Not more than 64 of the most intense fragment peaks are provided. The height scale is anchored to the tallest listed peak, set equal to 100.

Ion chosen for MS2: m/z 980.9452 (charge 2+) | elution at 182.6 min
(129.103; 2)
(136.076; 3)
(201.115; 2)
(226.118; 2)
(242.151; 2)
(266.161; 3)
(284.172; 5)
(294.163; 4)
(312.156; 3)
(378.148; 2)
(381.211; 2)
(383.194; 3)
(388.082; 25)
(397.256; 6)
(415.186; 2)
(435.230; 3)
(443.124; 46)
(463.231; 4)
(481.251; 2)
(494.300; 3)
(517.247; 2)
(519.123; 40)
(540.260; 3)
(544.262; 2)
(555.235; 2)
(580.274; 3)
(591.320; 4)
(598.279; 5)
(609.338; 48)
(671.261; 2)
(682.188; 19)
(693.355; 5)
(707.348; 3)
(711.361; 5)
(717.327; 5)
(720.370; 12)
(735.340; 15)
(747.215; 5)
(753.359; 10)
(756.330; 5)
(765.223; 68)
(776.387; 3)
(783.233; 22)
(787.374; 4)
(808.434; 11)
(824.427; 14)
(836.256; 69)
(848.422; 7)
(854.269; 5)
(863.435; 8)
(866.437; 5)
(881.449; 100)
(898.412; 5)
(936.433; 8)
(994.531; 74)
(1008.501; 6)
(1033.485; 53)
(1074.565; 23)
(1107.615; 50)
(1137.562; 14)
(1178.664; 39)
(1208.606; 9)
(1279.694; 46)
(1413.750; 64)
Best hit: C[+39.9949]EDMYTALIGSQPDIHK, probability 0.70; other, probability 0.30
Observed mass: 1959.876 Da
Matched peaks:
(129.103; 2) [y(1)-H2O]
(136.076; 3) [imm Y]
(201.115; 2) [unassigned]
(226.118; 2) [internal QP]
(242.151; 2) [unassigned]
(266.161; 3) [y(2)-H2O]
(284.172; 5) [y(2)]
(294.163; 4) [unassigned]
(312.156; 3) [unassigned]
(378.148; 2) [unassigned]
(381.211; 2) [unassigned]
(383.194; 3) [unassigned]
(388.082; 25) [b(3)]
(397.256; 6) [y(3)]
(415.186; 2) [unassigned]
(435.230; 3) [unassigned]
(443.124; 46) [unassigned]
(463.231; 4) [internal PDIH]
(481.251; 2) [unassigned]
(494.300; 3) [unassigned]
(517.247; 2) [unassigned]
(519.123; 40) [b(4)]
(540.260; 3) [unassigned]
(544.262; 2) [unassigned]
(555.235; 2) [unassigned]
(580.274; 3) [unassigned]
(591.320; 4) [y(5)-H2O]
(598.279; 5) [unassigned]
(609.338; 48) [y(5)]
(671.261; 2) [unassigned]
(682.188; 19) [b(5)]
(693.355; 5) [unassigned]
(707.348; 3) [unassigned]
(711.361; 5) [unassigned]
(717.327; 5) [unassigned]
(720.370; 12) [y(6)-NH3]
(735.340; 15) [unassigned]
(747.215; 5) [unassigned]
(753.359; 10) [unassigned]
(756.330; 5) [unassigned]
(765.223; 68) [b(6)-H2O]
(776.387; 3) [unassigned]
(783.233; 22) [b(6)]
(787.374; 4) [unassigned]
(808.434; 11) [unassigned]
(824.427; 14) [y(7)]
(836.256; 69) [b(7)-H2O]
(848.422; 7) [unassigned]
(854.269; 5) [b(7)]
(863.435; 8) [y(8)-H2O]
(866.437; 5) [unassigned]
(881.449; 100) [y(8)]
(898.412; 5) [unassigned]
(936.433; 8) [unassigned]
(994.531; 74) [y(9)]
(1008.501; 6) [unassigned]
(1033.485; 53) [unassigned]
(1074.565; 23) [unassigned]
(1107.615; 50) [y(10)]
(1137.562; 14) [unassigned]
(1178.664; 39) [y(11)]
(1208.606; 9) [unassigned]
(1279.694; 46) [y(12)]
(1413.750; 64) [unassigned]

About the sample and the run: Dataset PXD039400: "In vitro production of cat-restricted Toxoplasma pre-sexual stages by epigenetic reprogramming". The study covers Homo sapiens and Toxoplasma gondii RH. Conditions of this sample: strain: RH AP2XII-1 mAID / AP2XI-2 mAID; material: infected human foreskin fibroblast cells; genotype: AP2XII-1 and AP2XI-2 conditional double knockdown (auxin-inducible degron); treatment: indole-3-acetic acid (AP2 depletion); time: 48 h; medium: DMEM with 10% fetal bovine serum. The proteins had been digested by trypsin. Instrument used: Q Exactive HF.